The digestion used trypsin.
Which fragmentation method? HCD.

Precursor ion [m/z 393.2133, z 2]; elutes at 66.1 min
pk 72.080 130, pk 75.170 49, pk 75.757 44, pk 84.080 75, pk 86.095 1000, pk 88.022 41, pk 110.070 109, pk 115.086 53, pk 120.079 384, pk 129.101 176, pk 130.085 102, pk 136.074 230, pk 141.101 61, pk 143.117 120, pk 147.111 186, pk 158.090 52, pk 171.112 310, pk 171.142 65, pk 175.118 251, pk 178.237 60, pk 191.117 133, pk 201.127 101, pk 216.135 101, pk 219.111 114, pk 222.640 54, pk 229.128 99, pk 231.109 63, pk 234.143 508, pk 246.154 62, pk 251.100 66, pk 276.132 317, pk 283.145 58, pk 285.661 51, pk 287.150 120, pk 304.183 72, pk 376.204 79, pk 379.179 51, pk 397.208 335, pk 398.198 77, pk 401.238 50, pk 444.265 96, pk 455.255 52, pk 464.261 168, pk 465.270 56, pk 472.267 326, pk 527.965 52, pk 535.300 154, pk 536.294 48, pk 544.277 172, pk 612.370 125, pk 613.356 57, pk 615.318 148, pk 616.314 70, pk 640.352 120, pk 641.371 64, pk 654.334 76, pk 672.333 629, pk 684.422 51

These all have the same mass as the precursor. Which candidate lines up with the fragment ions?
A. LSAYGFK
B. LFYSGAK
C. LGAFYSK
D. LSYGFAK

LGAFYSK, choice C. b and y ions with a match: 3 for A, 2 for B, 7 for C and 3 for D.

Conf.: 0.99
Annotated peaks: Imm-K-NH3 = 84.080; Imm-L/I = 86.095; Imm-F = 120.079; y1-H2O = 129.101; y1-NH3 = 130.085; Imm-Y = 136.074; a2 = 143.117; y1 = 147.111; b2 = 171.112; internal AF-CO = 191.117; y2-H2O = 216.135; internal AF = 219.111; y2 = 234.143; internal YS = 251.100; internal GAF = 276.132; y3 = 397.208; y4 = 544.277; y5 = 615.318; y6-H2O = 654.334; y6 = 672.333